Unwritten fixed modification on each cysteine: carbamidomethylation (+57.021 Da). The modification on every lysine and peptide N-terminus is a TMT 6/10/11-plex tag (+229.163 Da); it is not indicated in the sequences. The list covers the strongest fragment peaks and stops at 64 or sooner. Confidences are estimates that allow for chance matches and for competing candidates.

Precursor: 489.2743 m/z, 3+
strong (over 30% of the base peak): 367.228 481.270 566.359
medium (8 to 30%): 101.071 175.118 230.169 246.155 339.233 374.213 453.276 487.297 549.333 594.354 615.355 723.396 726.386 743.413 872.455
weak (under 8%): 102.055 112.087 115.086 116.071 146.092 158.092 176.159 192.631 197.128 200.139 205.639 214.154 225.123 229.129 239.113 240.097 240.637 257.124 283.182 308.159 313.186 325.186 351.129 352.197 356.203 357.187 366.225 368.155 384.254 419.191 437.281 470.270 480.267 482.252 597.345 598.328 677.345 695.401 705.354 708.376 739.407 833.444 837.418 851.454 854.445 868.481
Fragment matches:
101.071,imm(Q)
102.055,imm(E)
112.087,imm(R-NH3)
158.092,y1-NH3
175.118,y1
229.129,y2-NH3
230.169,intact tag
246.155,y2
257.124,int(QQ)
313.186,int(IQA)
339.233,a1
356.203,y3-H2O
357.187,y3-NH3
367.228,b1
374.213,y3
453.276,a2
470.270,y4-NH3
481.270,b2
487.297,y4
566.359,a3
594.354,b3
598.328,y5-NH3
615.355,y5
695.401,a4
723.396,b4
726.386,y6-NH3
743.413,y6
833.444,b5-H2O
851.454,b5
854.445,y7-H2O
872.455,y7
Plausible peptides: {"HNLEQQIQAR": "almost certain"}
Elemental formula: C59[13C]4H105N20[15N]O19 | Calculated mass: 1464.8000 Da | Precursor mass error: +0.7 ppm | Matched intensity: 82% | Backbone bonds with an ion: 9 of 9 | Source protein: EF-hand domain-containing protein (NEMVEDRAFT_v1g153193, A8DV03) | Protein positions: 233-242 | Taxon: Nematostella vectensis | Residues the ladder does not order: none

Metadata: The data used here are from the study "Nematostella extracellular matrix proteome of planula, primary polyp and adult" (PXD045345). organism=Nematostella vectensis. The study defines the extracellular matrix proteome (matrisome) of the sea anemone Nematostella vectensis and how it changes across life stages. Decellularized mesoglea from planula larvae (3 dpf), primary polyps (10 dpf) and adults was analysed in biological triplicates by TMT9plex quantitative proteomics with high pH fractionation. Sample conditions: material: decellularized mesoglea (extracellular matrix). Enzymatic digestion was performed using trypsin. Recorded on Q Exactive.